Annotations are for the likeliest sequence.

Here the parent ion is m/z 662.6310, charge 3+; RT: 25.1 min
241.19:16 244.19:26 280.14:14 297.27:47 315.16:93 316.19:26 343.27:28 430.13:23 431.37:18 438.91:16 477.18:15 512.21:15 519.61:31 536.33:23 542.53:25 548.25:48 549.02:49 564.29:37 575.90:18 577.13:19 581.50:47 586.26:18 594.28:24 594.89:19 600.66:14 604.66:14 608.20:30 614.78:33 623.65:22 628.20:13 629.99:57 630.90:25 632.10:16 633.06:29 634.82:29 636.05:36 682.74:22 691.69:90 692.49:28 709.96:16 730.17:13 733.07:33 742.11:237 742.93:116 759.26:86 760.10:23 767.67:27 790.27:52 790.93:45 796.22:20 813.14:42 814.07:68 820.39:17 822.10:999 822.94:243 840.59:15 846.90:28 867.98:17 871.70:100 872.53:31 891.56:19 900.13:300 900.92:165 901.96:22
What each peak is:
mz,ion
691.69,y11++
742.11,y12++ +T
822.10,y13++ +C[+57.0215]
871.70,y14++ +V
900.13,y15++ +G
244.19,b3 +GEG
343.27,b4 +V
315.16,a4
Potential peptides:
* GEGVC[+57.0215]TTQN[+0.9840]SQQC[+57.0215]M[+15.9949]LKK | 0.40
* GEGVC[+57.0215]TTQNSQQC[+57.0215]M[+15.9949]LKK picked at isotope +1 | 0.15
* GEGVC[+57.0215]TTQ[+0.9840]NSQQC[+57.0215]M[+15.9949]LKK | 0.15
* GEGVC[+57.0215]TTQNSQ[+0.9840]QC[+57.0215]M[+15.9949]LKK | 0.10
From protein: Acrosomal vesicle protein 1 (ACRV1, D3K5J6); Residues: 212-228; Observed mass: 1984.871 Da

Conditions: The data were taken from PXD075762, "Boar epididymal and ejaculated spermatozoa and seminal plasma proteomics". Source organism: Sus scrofa domesticus. The study characterises the proteomes of boar epididymal spermatozoa, ejaculated spermatozoa and seminal plasma to identify seminal plasma proteins bound to ejaculated sperm. Pooled samples from several boars were separated by SDS-PAGE into 20 gel bands each, and each band was analysed by nanoLC-MS/MS, in technical triplicate for the sperm samples. Sample conditions: strain: Pietrain; material: epididymal spermatozoa; health: mature fertile; fraction: gel band 17; extract: SDS extraction, SDS-PAGE in-gel tryptic digest. Cleaved with trypsin. Fragmentation by CID; spectra measured on LTQ Orbitrap Velos. Fragment masses are of low resolution, good to about 0.5 m/z.